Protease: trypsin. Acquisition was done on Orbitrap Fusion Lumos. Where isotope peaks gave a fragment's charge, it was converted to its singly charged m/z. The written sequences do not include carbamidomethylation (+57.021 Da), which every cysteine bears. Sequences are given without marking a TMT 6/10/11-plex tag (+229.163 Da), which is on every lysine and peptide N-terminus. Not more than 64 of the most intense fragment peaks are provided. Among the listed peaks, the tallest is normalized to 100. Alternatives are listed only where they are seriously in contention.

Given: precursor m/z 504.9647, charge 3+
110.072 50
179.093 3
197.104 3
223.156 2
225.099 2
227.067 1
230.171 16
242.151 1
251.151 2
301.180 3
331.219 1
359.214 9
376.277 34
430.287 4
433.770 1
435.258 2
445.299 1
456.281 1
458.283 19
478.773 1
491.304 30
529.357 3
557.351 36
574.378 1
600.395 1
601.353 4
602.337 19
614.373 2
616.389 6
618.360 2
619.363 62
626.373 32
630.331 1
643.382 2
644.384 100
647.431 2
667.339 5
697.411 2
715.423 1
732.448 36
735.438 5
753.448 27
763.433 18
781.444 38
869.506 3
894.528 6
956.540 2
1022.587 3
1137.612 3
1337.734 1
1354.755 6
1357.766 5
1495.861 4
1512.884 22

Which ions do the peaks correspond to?
y1 +K 376.277 | y2 +D 491.304 | y3 +Q 619.363 | y4 +L 732.448 | y5 +H 869.506 | y5²⁺ 435.258 | y6 +S 956.540 | y6²⁺ 478.773 | b1 +Q[Deamidated] 359.214 | b2 +V 458.283 | b3 +V 557.351 | b4 +S 644.384 | b5 +H 781.444 | b6 +L 894.528 | b7 +Q 1022.587 | b8 +D 1137.612 | y3-H2O 601.353 | y3-NH3 602.337 | y3-H2O²⁺ 301.180 | y4-NH3 715.423 | b4-H2O 626.373 | b5-H2O 763.433 | a1 331.219 | a2 430.287 | a3 529.357 | a4 616.389 | a5 753.448 | parent 1512.884 | internal SH-CO 197.104 | internal HL-CO 223.156 | internal SH 225.099 | internal LQ 242.151 | internal HL 251.151 | imm(H) 110.072 | cleaved tag 230.171

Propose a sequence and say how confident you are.
Q[Deamidated]VVSHLQDK, probability 99%

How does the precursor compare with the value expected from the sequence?
The computed m/z is 504.9644; the error is therefore +0.6 ppm.

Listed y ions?
y1, y2, y3, y4, y5 and y6.

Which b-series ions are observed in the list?
b1, b2, b3, b4, b5, b6, b7 and b8.

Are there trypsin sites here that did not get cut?
No missed cleavages.